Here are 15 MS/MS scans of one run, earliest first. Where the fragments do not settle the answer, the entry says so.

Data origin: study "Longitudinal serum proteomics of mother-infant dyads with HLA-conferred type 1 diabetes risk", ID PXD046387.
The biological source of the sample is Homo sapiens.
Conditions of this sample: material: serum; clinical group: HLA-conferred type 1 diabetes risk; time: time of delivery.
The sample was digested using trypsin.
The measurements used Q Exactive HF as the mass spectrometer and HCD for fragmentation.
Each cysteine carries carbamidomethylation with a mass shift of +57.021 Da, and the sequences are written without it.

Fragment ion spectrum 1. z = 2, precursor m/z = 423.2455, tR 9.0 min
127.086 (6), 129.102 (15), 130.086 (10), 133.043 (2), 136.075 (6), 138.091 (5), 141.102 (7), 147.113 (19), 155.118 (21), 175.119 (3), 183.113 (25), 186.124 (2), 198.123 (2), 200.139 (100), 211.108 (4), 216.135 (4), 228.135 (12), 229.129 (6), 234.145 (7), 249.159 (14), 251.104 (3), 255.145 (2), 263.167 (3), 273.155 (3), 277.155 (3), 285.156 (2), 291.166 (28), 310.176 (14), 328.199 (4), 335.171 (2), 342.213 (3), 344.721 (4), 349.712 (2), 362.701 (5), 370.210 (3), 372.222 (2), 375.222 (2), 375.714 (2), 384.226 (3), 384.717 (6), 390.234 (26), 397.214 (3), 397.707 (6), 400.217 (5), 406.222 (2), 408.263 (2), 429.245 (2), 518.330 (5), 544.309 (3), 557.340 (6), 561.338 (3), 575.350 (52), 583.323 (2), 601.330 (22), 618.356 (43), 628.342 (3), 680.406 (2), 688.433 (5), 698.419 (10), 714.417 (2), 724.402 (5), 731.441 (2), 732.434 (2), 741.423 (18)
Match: NLGK[Carbamyl]VGSK 65% / [Carbamyl]-NLGKVGSK 25%
Peak identities for the leading candidate: 200.139 is a2, 618.356 is y6, 291.166 is y3, 390.234 is y4, 601.330 is y6-17, 147.113 is y1, 129.102 is y1-18, 228.135 is b2, 130.086 is y1-17, 234.145 is y2, 229.129 is int GK[Carbamyl], 216.135 is y2-18, 328.199 is int GK[Carbamyl]V, 211.108 is b2-17, 273.155 is y3-18, 544.309 is y5-17, 342.213 is int LGK[Carbamyl], 561.338 is y5, 372.222 is y4-18, 714.417 is y7-17, 731.441 is y7, 285.156 is b3

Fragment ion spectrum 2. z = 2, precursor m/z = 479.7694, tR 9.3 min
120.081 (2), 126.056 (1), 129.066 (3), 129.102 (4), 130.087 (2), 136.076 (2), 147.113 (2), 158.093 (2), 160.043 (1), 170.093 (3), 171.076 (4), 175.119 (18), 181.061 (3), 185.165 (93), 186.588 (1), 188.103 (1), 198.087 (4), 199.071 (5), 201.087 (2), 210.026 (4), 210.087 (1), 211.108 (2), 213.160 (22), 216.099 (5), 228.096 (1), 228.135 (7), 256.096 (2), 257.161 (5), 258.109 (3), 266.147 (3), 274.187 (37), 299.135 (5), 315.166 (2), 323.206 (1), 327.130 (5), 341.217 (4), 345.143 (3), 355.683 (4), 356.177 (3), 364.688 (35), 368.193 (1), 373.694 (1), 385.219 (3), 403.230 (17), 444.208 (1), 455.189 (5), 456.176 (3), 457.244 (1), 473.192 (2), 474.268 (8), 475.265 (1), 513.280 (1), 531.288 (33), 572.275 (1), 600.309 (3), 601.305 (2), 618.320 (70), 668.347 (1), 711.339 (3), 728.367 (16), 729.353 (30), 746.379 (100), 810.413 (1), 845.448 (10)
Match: LVQSGAEVR 99%
Peak identities: 746.379 is y7, 185.165 is a2, 618.320 is y6, 274.187 is y2, 364.688 is y7-18^2, 531.288 is y5, 729.353 is y7-17, 213.160 is b2, 175.119 is y1, 403.230 is y3, 728.367 is y7-18, 845.448 is y8, 474.268 is y4, 228.135 is int VQ, 216.099 is int QS, 257.161 is y2-17, 341.217 is b3, 198.087 is int QS-18, 266.147 is y5^2, 600.309 is y6-18, 129.066 is int GA, 258.109 is int GAE, 385.219 is y3-18, 345.143 is int SGAE, 315.166 is int VQS, 201.087 is int AE, 158.093 is y1-17, 513.280 is y5-18, 373.694 is y7^2, 457.244 is y4-17, 188.103 is int QS-28, 323.206 is b3-18

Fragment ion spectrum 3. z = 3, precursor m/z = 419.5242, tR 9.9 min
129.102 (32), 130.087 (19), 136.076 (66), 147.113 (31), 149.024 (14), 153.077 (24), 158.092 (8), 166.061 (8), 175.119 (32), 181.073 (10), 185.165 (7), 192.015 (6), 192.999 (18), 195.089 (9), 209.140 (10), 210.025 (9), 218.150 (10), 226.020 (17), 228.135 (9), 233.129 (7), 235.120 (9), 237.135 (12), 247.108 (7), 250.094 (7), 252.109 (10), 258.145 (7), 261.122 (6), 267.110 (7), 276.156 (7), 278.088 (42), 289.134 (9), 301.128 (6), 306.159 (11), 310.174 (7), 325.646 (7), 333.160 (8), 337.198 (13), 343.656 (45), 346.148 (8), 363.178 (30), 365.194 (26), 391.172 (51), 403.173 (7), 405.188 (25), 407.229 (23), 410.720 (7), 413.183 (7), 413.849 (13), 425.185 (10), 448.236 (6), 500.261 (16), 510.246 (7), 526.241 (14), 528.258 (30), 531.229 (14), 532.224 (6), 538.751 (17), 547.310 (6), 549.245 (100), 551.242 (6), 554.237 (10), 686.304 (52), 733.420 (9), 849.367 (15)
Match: [Carbamyl]-HGGLYHENMR 85%
Peak identities: 549.245 is y4, 136.076 is imm(Y), 686.304 is y5, 343.656 is y5^2, 175.119 is y1, 153.077 is a1, 538.751 is y9^2, 849.367 is y6, 531.229 is y4-18, 413.849 is parent-17^3, 306.159 is y2, 425.185 is y6^2, 181.073 is b1, 228.135 is int GGL, 289.134 is y2-17, 158.092 is y1-17, 267.110 is int HE, 403.173 is y3-17, 301.128 is int YH, 532.224 is y4-17

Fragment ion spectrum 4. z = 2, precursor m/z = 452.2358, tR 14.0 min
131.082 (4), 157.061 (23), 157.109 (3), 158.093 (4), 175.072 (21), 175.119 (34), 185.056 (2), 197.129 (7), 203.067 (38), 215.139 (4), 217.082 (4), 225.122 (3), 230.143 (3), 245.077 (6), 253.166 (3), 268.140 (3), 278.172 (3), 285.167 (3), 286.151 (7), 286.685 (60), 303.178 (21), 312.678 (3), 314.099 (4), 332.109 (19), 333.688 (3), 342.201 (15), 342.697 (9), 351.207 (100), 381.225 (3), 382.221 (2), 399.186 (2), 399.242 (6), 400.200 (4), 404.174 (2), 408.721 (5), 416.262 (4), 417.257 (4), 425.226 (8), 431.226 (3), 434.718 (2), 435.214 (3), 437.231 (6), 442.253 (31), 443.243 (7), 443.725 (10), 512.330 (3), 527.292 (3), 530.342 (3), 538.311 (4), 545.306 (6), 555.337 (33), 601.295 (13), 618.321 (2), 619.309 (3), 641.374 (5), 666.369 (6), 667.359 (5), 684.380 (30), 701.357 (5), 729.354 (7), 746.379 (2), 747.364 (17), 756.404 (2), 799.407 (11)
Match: SDELRQR 98%
Peak identities: 351.207 is y5^2, 286.685 is y4^2, 203.067 is b2, 175.119 is y1, 555.337 is y4-17, 442.253 is y3-17, 684.380 is y5-17, 303.178 is y2, 175.072 is a2, 332.109 is b3, 342.201 is y5-18^2, 601.295 is b5, 799.407 is y6-17, 443.725 is parent-17^2, 342.697 is y5-17^2, 286.151 is y2-17, 729.354 is b6, 245.077 is int DE, 408.721 is y6^2, 701.357 is a6, 158.093 is y1-17, 314.099 is b3-18, 217.082 is int DE-28, 278.172 is y4-17^2, 285.167 is y2-18, 527.292 is int ELRQ, 157.109 is y1-18, 185.056 is b2-18

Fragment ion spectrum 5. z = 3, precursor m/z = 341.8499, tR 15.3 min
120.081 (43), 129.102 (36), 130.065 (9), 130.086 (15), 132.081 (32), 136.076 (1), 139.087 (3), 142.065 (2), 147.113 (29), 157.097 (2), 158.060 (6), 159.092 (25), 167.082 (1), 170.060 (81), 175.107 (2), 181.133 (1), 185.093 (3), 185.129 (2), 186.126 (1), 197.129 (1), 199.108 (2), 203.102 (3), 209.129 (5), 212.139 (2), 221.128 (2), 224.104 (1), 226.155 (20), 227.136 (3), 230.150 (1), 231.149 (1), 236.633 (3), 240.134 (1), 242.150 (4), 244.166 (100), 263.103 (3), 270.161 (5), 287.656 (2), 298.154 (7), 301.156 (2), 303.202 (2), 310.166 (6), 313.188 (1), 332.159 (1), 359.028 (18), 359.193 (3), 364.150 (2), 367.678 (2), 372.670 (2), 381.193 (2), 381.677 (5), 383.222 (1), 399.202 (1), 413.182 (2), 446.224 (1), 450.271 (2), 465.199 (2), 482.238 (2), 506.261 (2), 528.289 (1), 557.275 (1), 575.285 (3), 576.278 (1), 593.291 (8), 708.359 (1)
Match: WKTTFDPK with an M+1 precursor 99%
Peak identities: 244.166 is y2, 120.081 is imm(F), 129.102 is y1-18, 147.113 is y1, 159.092 is imm(W), 226.155 is y2-18, 130.086 is y1-17, 298.154 is b2-17, 381.677 is b6-17^2, 185.093 is int TT-18, 227.136 is y2-17, 203.102 is int TT, 359.193 is y3, 263.103 is int FD, 364.150 is int TFD, 212.139 is int KT-18, 175.107 is int TT-28, 506.261 is y4, 465.199 is int TTFD, 399.202 is b3-17, 230.150 is int KT, 708.359 is y6

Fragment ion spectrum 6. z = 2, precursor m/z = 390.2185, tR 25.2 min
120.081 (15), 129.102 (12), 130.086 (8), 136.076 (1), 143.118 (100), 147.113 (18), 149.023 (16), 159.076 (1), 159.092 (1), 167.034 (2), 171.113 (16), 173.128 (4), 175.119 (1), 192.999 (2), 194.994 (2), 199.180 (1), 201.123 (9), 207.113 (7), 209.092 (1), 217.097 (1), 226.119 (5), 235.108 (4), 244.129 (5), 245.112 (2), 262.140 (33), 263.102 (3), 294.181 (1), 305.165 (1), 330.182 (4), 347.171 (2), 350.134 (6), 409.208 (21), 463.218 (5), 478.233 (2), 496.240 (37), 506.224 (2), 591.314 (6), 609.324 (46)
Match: GILSFDK 99%
Peak identities: 143.118 is a2, 609.324 is y5, 496.240 is y4, 262.140 is y2, 409.208 is y3, 147.113 is y1, 171.113 is b2, 120.081 is imm(F), 129.102 is y1-18, 201.123 is int LS, 130.086 is y1-17, 207.113 is int SF-28, 350.134 is int SFD, 591.314 is y5-18, 244.129 is y2-18, 463.218 is int LSFD, 235.108 is int SF, 173.128 is int LS-28, 263.102 is int FD, 245.112 is y2-17, 478.233 is y4-18, 217.097 is int SF-18, 305.165 is y5^2

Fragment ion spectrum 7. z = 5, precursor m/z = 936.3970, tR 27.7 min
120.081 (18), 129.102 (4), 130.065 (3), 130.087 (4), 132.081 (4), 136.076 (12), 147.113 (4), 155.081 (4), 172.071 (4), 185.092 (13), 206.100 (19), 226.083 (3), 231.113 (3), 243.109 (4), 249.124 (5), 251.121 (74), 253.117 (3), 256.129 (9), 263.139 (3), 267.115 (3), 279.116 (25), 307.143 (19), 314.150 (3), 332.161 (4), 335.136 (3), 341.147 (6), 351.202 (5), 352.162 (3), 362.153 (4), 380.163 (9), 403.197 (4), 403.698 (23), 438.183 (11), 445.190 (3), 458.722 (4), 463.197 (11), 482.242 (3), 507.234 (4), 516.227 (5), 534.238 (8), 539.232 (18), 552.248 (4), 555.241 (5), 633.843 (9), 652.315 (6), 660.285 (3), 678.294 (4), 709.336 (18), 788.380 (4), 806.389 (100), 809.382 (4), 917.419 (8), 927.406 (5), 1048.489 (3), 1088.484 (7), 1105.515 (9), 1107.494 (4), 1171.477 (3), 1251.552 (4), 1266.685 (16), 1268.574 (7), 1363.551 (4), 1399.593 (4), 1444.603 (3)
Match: MFTTAPDQVDKEDEDFQESNKM[Oxidation]HSMN[Deamidated]GFMYGNQPGLTMCK with an M+2 precursor 55% / MFTTAPDQ[Deamidated]VDKEDEDFQESNKM[Oxidation]HSMNGFMYGNQPGLTMCK with an M+2 precursor 15% / MFTTAPDQVDKEDEDFQESN[Deamidated]KM[Oxidation]HSMNGFMYGNQPGLTMCK with an M+2 precursor 10%
Peak identities for the leading candidate: 806.389 is y7, 251.121 is a2, 279.116 is b2, 403.698 is y7^2, 307.143 is y2, 539.232 is y4, 120.081 is imm(F), 709.336 is y6, 136.076 is imm(Y), 438.183 is y3, 463.197 is b4-18, 380.163 is b3, 1105.515 is y10, 917.419 is y8-17, 534.238 is b5-18, 1268.574 is y11, 341.147 is int PDQ, 652.315 is y5, 555.241 is int PDQVD, 249.124 is int FT, 788.380 is y7-18, 458.722 is y8-18^2, 155.081 is int PG, 362.153 is b3-18, 129.102 is y1-18, 552.248 is b5, 172.071 is int GN, 130.087 is y1-17, 243.109 is int NQ, 1251.552 is y11-17, 147.113 is y1, 1048.489 is y9, 335.136 is int YGN, 231.113 is int FT-18, 660.285 is int PGLTMC

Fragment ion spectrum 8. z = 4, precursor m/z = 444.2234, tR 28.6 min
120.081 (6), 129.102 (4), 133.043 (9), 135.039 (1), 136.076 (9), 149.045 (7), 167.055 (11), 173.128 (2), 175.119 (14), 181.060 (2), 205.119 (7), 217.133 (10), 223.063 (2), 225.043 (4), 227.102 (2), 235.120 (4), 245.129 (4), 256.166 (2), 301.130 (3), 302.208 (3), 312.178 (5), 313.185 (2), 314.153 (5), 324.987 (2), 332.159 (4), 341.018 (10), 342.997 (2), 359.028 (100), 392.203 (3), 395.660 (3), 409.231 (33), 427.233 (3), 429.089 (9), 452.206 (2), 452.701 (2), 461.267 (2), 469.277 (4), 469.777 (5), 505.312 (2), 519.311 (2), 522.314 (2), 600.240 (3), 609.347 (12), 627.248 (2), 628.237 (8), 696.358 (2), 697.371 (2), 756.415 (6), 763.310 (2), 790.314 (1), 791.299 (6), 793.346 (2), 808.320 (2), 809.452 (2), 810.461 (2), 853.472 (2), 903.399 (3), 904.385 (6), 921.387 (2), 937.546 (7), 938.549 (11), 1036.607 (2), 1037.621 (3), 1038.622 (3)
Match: QDTYHYLPFSLPHR 99%
Peak identities: 409.231 is y3, 175.119 is y1, 609.347 is y5, 136.076 is imm(Y), 628.237 is b5-17, 205.119 is y3^2, 904.385 is b7-17, 756.415 is y6, 120.081 is imm(F), 791.299 is b6-17, 312.178 is y2, 332.159 is int PFS, 427.233 is y7^2, 395.660 is b6-18^2, 392.203 is y3-17, 903.399 is b7-18, 522.314 is y4, 627.248 is b5-18, 452.206 is b7-18^2, 853.472 is y7, 808.320 is b6, 790.314 is b6-18

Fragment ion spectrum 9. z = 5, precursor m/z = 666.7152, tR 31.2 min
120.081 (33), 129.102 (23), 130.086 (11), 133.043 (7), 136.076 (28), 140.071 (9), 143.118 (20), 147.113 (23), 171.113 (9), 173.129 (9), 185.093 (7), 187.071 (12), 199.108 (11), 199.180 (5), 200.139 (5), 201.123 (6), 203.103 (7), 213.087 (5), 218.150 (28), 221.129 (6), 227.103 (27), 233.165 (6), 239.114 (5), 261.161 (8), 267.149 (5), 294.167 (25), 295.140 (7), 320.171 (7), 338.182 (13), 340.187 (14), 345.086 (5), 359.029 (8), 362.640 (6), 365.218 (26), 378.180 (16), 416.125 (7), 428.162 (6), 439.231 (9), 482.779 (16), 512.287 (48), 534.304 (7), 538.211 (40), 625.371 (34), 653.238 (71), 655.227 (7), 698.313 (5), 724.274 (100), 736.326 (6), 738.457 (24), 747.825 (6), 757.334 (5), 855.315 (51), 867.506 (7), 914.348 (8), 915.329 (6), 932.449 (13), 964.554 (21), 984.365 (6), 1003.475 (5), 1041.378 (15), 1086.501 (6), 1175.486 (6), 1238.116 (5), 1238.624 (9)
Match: SLHTLFGD[Dehydrated]KLCTVATLRETYGEMADCCAK 10% / SLHTLFGDKLCTVAT[Dehydrated]LRETYGEMADCCAK 5% / SLHTLFGDKLCTVATLRET[Dehydrated]YGEMADCCAK 5% / SLHTLFGDKLCT[Dehydrated]VATLRETYGEMADCCAK 5%
Peak identities for the leading candidate: 724.274 is y6, 653.238 is y5, 855.315 is y7, 538.211 is y4, 120.081 is imm(F), 218.150 is y2, 136.076 is imm(Y), 147.113 is y1, 129.102 is y1-18, 143.118 is int VA-28, 378.180 is y3, 1041.378 is y9, 338.182 is b3, 187.071 is int GE, 130.086 is y1-17, 173.129 is a2, 439.231 is b4, 171.113 is int VA, 1238.624 is b22^2 isotope, 261.161 is int LF, 534.304 is b5-18, 133.043 is imm(C(cam)), 320.171 is b3-18, 362.640 is y6^2, 428.162 is y7^2, 233.165 is int LF-28, 201.123 is b2, 984.365 is y8, 239.114 is int HT, 200.139 is y2-18, 1238.116 is b22^2

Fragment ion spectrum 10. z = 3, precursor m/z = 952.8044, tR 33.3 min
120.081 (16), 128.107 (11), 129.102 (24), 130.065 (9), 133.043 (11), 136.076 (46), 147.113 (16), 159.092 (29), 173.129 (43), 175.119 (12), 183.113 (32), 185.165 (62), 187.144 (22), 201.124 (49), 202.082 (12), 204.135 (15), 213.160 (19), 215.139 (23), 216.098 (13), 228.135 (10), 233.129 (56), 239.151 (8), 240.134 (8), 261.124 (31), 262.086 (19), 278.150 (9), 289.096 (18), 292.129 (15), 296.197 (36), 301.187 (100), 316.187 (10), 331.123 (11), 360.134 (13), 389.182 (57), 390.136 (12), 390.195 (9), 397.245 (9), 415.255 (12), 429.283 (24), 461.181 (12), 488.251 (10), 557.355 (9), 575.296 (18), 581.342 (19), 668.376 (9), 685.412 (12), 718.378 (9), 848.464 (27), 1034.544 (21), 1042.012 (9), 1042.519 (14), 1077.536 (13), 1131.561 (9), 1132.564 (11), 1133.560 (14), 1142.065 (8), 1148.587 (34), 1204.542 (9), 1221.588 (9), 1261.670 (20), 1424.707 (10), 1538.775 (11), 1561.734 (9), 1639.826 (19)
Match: none found

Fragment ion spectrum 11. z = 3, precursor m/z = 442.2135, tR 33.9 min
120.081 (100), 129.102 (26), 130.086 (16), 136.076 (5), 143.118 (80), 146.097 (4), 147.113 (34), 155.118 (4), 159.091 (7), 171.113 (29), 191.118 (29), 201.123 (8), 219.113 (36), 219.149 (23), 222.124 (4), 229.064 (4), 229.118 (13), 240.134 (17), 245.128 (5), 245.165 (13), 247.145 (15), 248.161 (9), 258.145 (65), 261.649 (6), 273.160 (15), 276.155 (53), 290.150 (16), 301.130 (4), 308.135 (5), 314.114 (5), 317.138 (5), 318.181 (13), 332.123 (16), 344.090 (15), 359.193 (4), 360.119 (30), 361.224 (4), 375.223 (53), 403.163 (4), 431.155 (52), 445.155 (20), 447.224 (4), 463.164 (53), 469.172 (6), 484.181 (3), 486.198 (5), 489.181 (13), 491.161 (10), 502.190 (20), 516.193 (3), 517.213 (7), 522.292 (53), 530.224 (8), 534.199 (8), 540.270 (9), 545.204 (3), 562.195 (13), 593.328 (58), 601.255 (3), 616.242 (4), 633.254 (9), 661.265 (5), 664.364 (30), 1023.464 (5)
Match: AVMD[Dehydrated]DFAAFVEK 45% / AVMDD[Dehydrated]FAAFVEK 45%
Peak identities for the leading candidate: 120.081 is imm(F), 143.118 is a2, 258.145 is y2-18, 593.328 is y5, 522.292 is y4, 276.155 is y2, 375.223 is y3, 431.155 is int D[Dehydrated]DFA, 219.113 is int FA, 147.113 is y1, 360.119 is int D[Dehydrated]DF, 664.364 is y6, 171.113 is b2, 191.118 is int FA-28, 129.102 is y1-18, 219.149 is int FV-28, 130.086 is y1-17, 290.150 is int FAA, 344.090 is int MD[Dehydrated]D, 247.145 is int FV, 318.181 is int AFV, 229.118 is int VE, 491.161 is int MD[Dehydrated]DF, 201.123 is int VE-28, 261.649 is y4^2, 661.265 is b6, 447.224 is int AFVE, 229.064 is int MD[Dehydrated]

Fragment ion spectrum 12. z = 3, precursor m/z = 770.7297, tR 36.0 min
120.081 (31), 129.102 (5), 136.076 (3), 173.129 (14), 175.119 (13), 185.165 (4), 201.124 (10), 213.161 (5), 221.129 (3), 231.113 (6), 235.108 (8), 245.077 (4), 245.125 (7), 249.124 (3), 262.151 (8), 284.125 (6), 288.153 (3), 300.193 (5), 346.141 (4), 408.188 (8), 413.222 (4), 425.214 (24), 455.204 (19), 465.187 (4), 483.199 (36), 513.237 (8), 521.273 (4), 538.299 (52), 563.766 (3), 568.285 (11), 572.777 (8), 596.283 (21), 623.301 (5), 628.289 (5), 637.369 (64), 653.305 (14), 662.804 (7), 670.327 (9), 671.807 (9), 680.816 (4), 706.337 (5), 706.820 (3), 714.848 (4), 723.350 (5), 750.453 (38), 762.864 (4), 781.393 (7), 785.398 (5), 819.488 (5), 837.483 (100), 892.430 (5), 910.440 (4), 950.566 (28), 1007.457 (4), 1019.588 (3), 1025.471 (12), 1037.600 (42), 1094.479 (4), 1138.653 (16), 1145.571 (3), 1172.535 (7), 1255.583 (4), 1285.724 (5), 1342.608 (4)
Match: [Glu->pyro-Glu]-EFSHLGKEDFTSLSLVLYSR 70%
Peak identities: 837.483 is y7, 637.369 is y5, 538.299 is y4, 1037.600 is y9, 750.453 is y6, 483.199 is b4, 120.081 is imm(F), 950.566 is y8, 425.214 is y3, 596.283 is b5, 455.204 is a4, 1138.653 is y10, 173.129 is int SL-28, 653.305 is b6, 175.119 is y1, 1025.471 is b9, 568.285 is a5, 201.124 is int SL, 671.807 is b12-18^2, 408.188 is y3-17, 235.108 is int FS, 262.151 is y2, 513.237 is b9^2, 1172.535 is b10, 781.393 is b7, 245.125 is y2-17, 231.113 is a2, 628.289 is b11-18^2, 892.430 is b8-18, 213.161 is int LV, 300.193 is int SLV, 1285.724 is y11, 465.187 is b4-18, 185.165 is int LV-28, 680.816 is b12^2, 245.077 is int ED, 910.440 is b8, 346.141 is b3, 1007.457 is b9-18, 1342.608 is b12-18, 521.273 is y4-17, 1255.583 is b11-18, 136.076 is imm(Y), 249.124 is int FT, 1019.588 is y9-18, 221.129 is int FT-28

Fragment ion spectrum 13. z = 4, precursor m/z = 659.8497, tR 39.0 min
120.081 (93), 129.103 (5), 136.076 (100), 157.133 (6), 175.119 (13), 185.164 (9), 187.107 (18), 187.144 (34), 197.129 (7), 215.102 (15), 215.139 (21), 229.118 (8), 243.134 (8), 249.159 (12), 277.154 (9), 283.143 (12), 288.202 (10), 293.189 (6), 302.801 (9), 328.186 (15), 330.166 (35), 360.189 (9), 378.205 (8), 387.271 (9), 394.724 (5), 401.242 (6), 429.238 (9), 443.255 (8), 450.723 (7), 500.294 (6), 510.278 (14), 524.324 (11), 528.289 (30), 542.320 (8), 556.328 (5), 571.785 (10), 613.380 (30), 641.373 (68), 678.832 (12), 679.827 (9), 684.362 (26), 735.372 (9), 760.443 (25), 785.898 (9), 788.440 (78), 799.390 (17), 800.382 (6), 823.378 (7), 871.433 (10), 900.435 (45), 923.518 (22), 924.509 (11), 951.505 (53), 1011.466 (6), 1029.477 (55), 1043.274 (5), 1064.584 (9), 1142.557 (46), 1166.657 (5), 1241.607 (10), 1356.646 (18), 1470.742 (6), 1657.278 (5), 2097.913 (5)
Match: RGGLGSLFYLTLDVLETDCHVLR with an M+2 precursor 99%
Peak identities: 136.076 is imm(Y), 120.081 is imm(F), 788.440 is b8, 641.373 is b7, 1029.477 is y8, 951.505 is b9, 1142.557 is y9, 900.435 is y7, 330.166 is int TLD, 187.144 is int LT-28, 528.289 is b6, 613.380 is a7, 684.362 is y5, 760.443 is a8, 215.139 is int LT, 187.107 is int DV-28, 1356.646 is y11, 799.390 is y6, 215.102 is int DV, 328.186 is int LDV, 510.278 is b6-18, 175.119 is y1, 249.159 is int YL-28, 678.832 is y11^2, 524.324 is y4, 288.202 is y2, 571.785 is y9^2, 735.372 is y12^2, 387.271 is y3, 785.898 is y13^2, 360.189 is int YLT-18, 1064.584 is b10, 277.154 is int YL, 378.205 is int YLT, 243.134 is int LE, 229.118 is int LD, 450.723 is y7^2, 197.129 is int LT-18, 500.294 is a6, 1011.466 is y8-18, 394.724 is b8^2

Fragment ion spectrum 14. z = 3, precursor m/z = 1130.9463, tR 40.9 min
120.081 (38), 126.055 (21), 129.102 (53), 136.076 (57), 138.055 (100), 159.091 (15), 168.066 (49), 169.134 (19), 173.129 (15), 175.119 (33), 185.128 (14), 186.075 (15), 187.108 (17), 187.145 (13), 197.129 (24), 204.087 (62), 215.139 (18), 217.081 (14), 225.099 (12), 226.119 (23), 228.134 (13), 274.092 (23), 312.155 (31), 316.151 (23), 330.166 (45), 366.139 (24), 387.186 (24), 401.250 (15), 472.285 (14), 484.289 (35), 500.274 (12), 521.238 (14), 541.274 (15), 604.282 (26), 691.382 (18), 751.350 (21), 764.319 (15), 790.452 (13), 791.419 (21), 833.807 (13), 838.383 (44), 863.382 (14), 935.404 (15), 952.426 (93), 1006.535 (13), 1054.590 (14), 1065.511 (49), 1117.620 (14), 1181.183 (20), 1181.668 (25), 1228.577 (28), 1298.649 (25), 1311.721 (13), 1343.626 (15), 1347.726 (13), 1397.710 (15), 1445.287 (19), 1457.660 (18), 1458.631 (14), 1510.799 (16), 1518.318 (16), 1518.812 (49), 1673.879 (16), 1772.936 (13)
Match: LTDVAPVSFFLVLDVVYLVYESKHLHEGAK with an M+2 precursor 90%
Peak identities: 136.076 is imm(Y), 129.102 is y1-18, 330.166 is b3, 120.081 is imm(F), 312.155 is b3-18, 1298.649 is y11, 387.186 is y4-17, 197.129 is b2-18, 316.151 is int TDV, 791.419 is y7, 1445.287 is y25^2, 691.382 is int PVSFFL, 215.139 is b2, 1510.799 is y13, 1673.879 is y14, 1397.710 is y12, 541.274 is y5, 187.145 is a2, 1006.535 is y9, 1772.936 is y15, 500.274 is b5

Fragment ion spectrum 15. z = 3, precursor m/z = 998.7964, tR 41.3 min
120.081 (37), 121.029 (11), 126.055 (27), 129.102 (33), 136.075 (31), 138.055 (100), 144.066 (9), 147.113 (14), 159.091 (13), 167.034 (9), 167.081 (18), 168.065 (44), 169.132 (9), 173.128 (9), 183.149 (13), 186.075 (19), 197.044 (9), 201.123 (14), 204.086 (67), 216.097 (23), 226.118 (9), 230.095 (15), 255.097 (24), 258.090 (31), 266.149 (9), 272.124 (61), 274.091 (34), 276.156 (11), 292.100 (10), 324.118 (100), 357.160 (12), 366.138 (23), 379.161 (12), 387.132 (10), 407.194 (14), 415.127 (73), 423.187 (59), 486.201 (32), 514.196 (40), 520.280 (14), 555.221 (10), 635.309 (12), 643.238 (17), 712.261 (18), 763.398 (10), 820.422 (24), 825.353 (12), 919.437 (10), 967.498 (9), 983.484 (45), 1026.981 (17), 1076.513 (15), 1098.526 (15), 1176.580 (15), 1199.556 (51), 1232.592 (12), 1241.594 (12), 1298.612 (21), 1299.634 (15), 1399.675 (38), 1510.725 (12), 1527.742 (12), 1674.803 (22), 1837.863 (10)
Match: [Formyl]-EPCVESLVSQYFQTVTDYGKDLMEK 90%
Peak identities: 415.127 is b3, 1199.556 is y10, 983.484 is y8, 514.196 is b4, 1399.675 is y12, 120.081 is imm(F), 129.102 is y1-18, 486.201 is a4, 258.090 is int PC, 136.075 is imm(Y), 255.097 is b2, 820.422 is y7, 216.097 is int SQ, 1674.803 is y14, 712.261 is b6-18, 643.238 is b5, 1026.981 is y17^2, 1076.513 is y18^2, 1176.580 is y20^2, 230.095 is int PC-28, 201.123 is int SL, 520.280 is y4, 147.113 is y1, 407.194 is y3, 1527.742 is y13, 379.161 is int SQY, 635.309 is y5, 825.353 is b7-18, 357.160 is int PCV, 1232.592 is y21-17^2, 276.156 is y2, 387.132 is a3, 919.437 is y15^2, 1837.863 is y15, 763.398 is y6, 173.128 is int SL-28